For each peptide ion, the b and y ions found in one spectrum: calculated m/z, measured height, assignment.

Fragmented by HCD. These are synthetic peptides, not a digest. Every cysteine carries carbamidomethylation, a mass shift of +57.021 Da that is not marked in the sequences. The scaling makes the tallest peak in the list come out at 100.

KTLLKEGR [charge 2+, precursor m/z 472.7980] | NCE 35
175.119/100 <y1>
230.150/6 <b2>
232.140/19 <y2>
301.685/4 <y5^2+>
343.234/4 <b3>
358.227/8 <y6^2+>
361.183/13 <y3>
408.751/18 <y7^2+>
489.278/36 <y4>
602.362/48 <y5>
715.446/45 <y6>

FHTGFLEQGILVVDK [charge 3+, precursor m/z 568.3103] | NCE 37
147.113/40 <y1>
262.140/83 <y2>
285.135/70 <b2>
361.208/100 <y3>
386.182/16 <b3>
443.204/21 <b4>
460.277/62 <y4>
573.361/69 <y5>
590.272/85 <b5>
686.445/7 <y6>
703.356/59 <b6>
743.466/65 <y7>
832.399/22 <b7>
871.525/6 <y8>
1017.479/24 <b9>
1130.563/5 <b10>

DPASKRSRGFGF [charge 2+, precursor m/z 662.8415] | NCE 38
166.086/2 <y1>
213.087/2 <b2>
223.108/2 <y2>
284.124/1 <b3>
477.767/1 <y8^2+>
521.283/1 <y9^2+>
556.802/2 <y10^2+>
580.302/1 <b11^2+>
583.299/1 <y5>
605.328/100 <y11^2+>
670.331/2 <y6>

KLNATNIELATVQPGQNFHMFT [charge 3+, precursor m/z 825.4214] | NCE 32
120.066/8 <y1>
242.186/4 <b2>
267.134/10 <y2>
341.655/5 <y5^2+>
356.229/7 <b3>
378.224/9 <b7^2+>
398.174/7 <y3>
427.266/8 <b4>
442.745/39 <b8^2+>
499.287/31 <b9^2+>
528.314/8 <b5>
534.806/15 <b10^2+>
535.233/27 <y4>
539.742/44 <y9^2+>
585.330/20 <b11^2+>
642.357/23 <b6>
653.306/12 <y11^2+>
682.302/22 <y5>
747.420/15 <b14^2+>
755.441/33 <b7>
796.345/11 <y6>
884.484/96 <b8>
924.403/7 <y7>
981.425/11 <y8>
997.568/31 <b9>
1068.605/23 <b10>
1078.477/100 <y9>
1169.652/16 <b11>
1268.721/7 <b12>
1396.779/3 <b13>

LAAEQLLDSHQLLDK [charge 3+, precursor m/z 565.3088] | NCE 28
147.113/11 <y1>
185.128/45 <b2>
256.166/5 <b3>
262.140/8 <y2>
375.224/4 <y3>
385.208/2 <b4>
420.732/9 <y7^2+>
478.246/4 <y8^2+>
488.308/3 <y4>
513.267/4 <b5>
534.788/9 <y9^2+>
591.330/12 <y10^2+>
616.366/2 <y5>
626.351/3 <b6>
655.359/18 <y11^2+>
719.880/17 <y12^2+>
753.425/3 <y6>
755.399/100 <y13^2+>
774.407/4 <b14^2+>
790.918/55 <y14^2+>
840.457/5 <y7>
955.484/11 <y8>
1068.568/8 <y9>
1181.652/5 <y10>

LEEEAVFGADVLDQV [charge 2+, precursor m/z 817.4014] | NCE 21
246.145/23 <y2>
361.172/27 <y3>
372.177/5 <b3>
474.256/19 <y4>
501.219/11 <b4>
572.256/31 <b5>
573.324/5 <y5>
671.325/88 <b6>
688.351/20 <y6>
816.410/45 <y8>
818.393/38 <b7>
875.415/11 <b8>
946.452/29 <b9>
963.478/100 <y9>
1061.479/13 <b10>
1062.547/11 <y10>
1133.584/3 <y11>
1160.547/23 <b11>
1273.631/18 <b12>
1388.658/11 <b13>
1391.669/15 <y13>
1516.717/4 <b14>

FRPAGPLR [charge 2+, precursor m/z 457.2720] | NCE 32
175.119/33 <y1>
265.148/1 <b5^2+>
288.203/1 <y2>
304.177/28 <b2>
305.687/20 <y6^2+>
313.674/7 <b6^2+>
370.216/1 <b7^2+>
383.738/5 <y7^2+>
385.256/2 <y3>
401.230/1 <b3>
442.277/7 <y4>
472.267/2 <b4>
513.314/6 <y5>
529.288/21 <b5>
610.367/100 <y6>
626.341/2 <b6>
739.425/12 <b7>

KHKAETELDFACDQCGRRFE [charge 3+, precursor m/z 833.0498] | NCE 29
148.060/7 <y1>
226.119/5 <y3^2+>
266.161/66 <b2>
394.256/5 <b3>
412.695/3 <y6^2+>
465.293/6 <b4>
476.725/38 <y7^2+>
526.772/3 <b9^2+>
534.238/8 <y8^2+>
594.336/4 <b5>
723.306/59 <y11^2+>
780.820/4 <y12^2+>
824.383/14 <y6>
837.362/10 <y13^2+>
901.883/6 <y14^2+>
952.407/35 <y15^2+>
1016.928/21 <y16^2+>
1052.447/99 <y17^2+>
1116.494/100 <y18^2+>
1185.024/14 <y19^2+>

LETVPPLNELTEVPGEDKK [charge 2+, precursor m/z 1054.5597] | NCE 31
147.113/2 <y1>
243.134/10 <b2>
275.208/4 <y2>
344.182/16 <b3>
390.235/1 <y3>
443.250/1 <b4>
673.352/19 <y6>
772.420/3 <y7>
784.912/4 <y14^2+>
833.438/100 <y15^2+>
882.973/4 <y16^2+>
901.463/1 <y8>
993.525/14 <b9>
1002.510/2 <y9>
1115.594/2 <y10>
1244.637/1 <y11>
1358.680/3 <y12>
1471.764/1 <y13>
1568.817/5 <y14>
1665.869/30 <y15>

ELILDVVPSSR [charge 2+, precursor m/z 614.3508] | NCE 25
175.119/1 <y1>
243.134/71 <b2>
262.151/1 <y2>
322.690/1 <y6^2+>
349.183/2 <y3>
356.218/46 <b3>
436.745/4 <y8^2+>
446.236/91 <y4>
469.302/8 <b4>
493.287/8 <y9^2+>
545.304/53 <y5>
549.830/1 <y10^2+>
584.329/8 <b5>
644.373/40 <y6>
683.397/11 <b6>
759.400/100 <y7>
782.466/6 <b7>
872.484/94 <y8>
879.519/1 <b8>
985.568/26 <y9>

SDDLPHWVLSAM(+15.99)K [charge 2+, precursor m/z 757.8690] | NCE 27
147.113/13 <y1>
203.066/6 <b2>
294.148/16 <y2>
318.093/89 <b3>
365.185/10 <y3>
431.177/16 <b4>
452.217/23 <y4>
494.258/17 <y8^2+>
528.230/6 <b5>
532.264/1 <b9^2+>
542.784/100 <y9^2+>
565.301/22 <y5>
575.780/1 <b10^2+>
599.326/24 <y10^2+>
611.299/1 <b11^2+>
656.840/34 <y11^2+>
664.370/19 <y6>
665.289/17 <b6>
684.816/2 <b12^2+>
714.353/3 <y12^2+>
850.449/29 <y7>
851.368/12 <b7>
950.437/17 <b8>
987.508/14 <y8>
1063.521/17 <b9>
1084.561/64 <y9>
1150.553/4 <b10>
1221.590/8 <b11>
1312.672/1 <y11>
1368.625/7 <b12>

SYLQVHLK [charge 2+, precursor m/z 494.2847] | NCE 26
147.113/8 <y1>
251.103/54 <b2>
260.197/9 <y2>
312.695/1 <y5^2+>
364.187/10 <b3>
369.237/35 <y6^2+>
397.256/13 <y3>
450.769/16 <y7^2+>
492.245/4 <b4>
496.324/22 <y4>
624.383/45 <y5>
728.373/7 <b6>
737.467/100 <y6>
841.457/7 <b7>
900.530/2 <y7>